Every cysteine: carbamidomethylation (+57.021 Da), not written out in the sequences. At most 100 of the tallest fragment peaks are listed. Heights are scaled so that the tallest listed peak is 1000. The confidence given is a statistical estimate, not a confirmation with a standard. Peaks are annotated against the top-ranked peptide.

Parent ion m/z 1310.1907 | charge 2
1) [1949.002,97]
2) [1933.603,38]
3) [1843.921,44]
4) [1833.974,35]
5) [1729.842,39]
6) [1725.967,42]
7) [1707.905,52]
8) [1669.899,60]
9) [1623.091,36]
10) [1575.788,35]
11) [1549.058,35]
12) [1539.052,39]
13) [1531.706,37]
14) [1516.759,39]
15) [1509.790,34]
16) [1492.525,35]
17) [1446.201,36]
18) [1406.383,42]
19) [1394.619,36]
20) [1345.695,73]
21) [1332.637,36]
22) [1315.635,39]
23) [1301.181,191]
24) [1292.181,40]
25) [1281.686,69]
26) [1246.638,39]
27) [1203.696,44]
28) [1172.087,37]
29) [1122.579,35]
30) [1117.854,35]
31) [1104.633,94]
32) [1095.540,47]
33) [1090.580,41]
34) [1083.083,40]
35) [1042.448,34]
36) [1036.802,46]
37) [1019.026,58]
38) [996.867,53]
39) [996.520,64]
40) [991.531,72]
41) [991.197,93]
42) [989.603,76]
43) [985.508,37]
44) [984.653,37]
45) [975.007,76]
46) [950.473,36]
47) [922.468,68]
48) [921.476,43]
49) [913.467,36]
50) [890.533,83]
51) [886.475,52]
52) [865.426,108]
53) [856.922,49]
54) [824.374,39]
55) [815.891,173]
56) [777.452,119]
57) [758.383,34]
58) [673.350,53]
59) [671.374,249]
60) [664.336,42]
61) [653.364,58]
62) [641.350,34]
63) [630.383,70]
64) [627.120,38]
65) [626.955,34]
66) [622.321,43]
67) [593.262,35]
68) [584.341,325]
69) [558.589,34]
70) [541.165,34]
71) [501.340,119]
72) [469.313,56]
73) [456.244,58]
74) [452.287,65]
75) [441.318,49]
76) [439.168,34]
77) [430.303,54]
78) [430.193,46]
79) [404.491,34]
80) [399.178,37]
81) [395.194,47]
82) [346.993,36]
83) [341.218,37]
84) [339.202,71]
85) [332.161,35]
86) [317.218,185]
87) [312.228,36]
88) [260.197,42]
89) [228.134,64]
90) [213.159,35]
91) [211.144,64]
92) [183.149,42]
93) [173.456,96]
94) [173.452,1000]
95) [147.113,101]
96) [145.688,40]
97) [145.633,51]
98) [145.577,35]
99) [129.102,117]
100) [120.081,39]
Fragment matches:
147.113  y1
260.197  y2
317.218  y3
430.303  y4
501.340  y5
630.383  y6
777.452  y7
890.533  y8
989.603  y9
1104.633  y10
1203.696  y11
1707.905  y16
1949.002  y19
975.007  y19(2+)
469.313  b4
584.341  b5
671.374  b6
1315.635  b13
758.383  b15(2+)
815.891  b16(2+)
1729.842  b17
865.426  b17(2+)
1095.540  b21(2+)
129.102  y1-H2O
339.202  b3-NH3
452.287  b4-NH3
653.364  b6-H2O
1172.087  b23-NH3(2+)
441.318  a4
1301.181  parent-H2O(2+)
213.159  internal VI
228.134  internal LN
341.218  internal LNL
430.193  internal NLDS
456.244  internal LNLD
120.081  F immonium
Ranking:
#1 KLNLDSPGSGTNMTVDVIFEALGIK (0.99)
PTMs: none
Mass error: +1.6 ppm
Share of listed intensity explained: 45%
Cleavages seen: 16 of 24
From protein: TRAP transporter solute receptor, TAXI family (SMUL_0406, A0AA86DX76)
Residues: 137-161
Protein's organism: Sulfurospirillum multivorans

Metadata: Species listed for the study: Sulfurospirillum multivorans and Sulfurospirillum cavolei NBRC 109482. Proteomics of Sulfurospirillum multivorans and Sulfurospirillum cavolei to study fermentative hydrogen production. Cells were grown on pyruvate alone (fermentation) or pyruvate with fumarate as electron acceptor (respiration), and their proteomes were compared to identify the hydrogenase and enzymes involved in fermentation. Sample details: material: cells; extract: crude extract, short SDS gel cleanup. The peptides come from proteins digested with trypsin. Fragmentation by HCD; spectra measured on Orbitrap Fusion.